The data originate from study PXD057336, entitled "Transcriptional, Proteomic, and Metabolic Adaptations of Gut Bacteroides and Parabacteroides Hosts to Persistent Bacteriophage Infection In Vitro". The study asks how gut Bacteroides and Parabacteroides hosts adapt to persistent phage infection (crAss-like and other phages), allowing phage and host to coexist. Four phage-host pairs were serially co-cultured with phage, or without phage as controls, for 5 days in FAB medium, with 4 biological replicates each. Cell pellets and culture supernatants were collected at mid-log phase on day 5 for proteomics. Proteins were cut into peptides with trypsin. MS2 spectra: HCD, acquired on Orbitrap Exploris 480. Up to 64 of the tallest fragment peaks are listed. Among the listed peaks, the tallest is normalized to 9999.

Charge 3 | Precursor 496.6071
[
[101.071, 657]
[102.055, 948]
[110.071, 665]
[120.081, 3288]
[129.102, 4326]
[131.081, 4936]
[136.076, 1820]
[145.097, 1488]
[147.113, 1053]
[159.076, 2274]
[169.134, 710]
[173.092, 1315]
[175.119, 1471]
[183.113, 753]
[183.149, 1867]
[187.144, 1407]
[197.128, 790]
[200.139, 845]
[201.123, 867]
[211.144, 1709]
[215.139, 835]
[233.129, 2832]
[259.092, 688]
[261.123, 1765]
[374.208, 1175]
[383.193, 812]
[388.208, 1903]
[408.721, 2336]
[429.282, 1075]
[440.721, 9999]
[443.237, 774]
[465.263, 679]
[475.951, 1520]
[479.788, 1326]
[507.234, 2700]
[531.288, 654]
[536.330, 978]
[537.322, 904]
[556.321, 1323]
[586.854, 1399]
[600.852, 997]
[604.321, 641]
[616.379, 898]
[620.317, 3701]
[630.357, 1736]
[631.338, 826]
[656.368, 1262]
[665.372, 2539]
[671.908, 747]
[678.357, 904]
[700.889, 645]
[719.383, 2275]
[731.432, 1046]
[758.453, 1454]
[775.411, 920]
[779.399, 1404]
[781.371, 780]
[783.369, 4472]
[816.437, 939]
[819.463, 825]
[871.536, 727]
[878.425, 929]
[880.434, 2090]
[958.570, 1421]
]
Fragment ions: y1 at 175.119; y5 at 630.357; y6 at 758.453; y7 at 871.536; y8 at 958.570; y8++ at 479.788; y9++ at 536.330; y10++ at 600.852; y11++ at 665.372; y12++ at 700.889; b2 at 159.076; y11-H2O++ at 656.368; a2 at 131.081; E immonium at 102.055
Match: SAEELSLKNDLLR (0.99)
Chemical formula: C63H110N18O23
Error: +0.2 ppm
Share of listed intensity explained: 22%
Observed mass: 1486.799 Da
Likely also present: LPYLANM[Oxidation]R/2 at m/z 497.26, with b2 at 211.144; b3 at 374.208; y4 at 507.234; y5 at 620.317; y7 at 880.434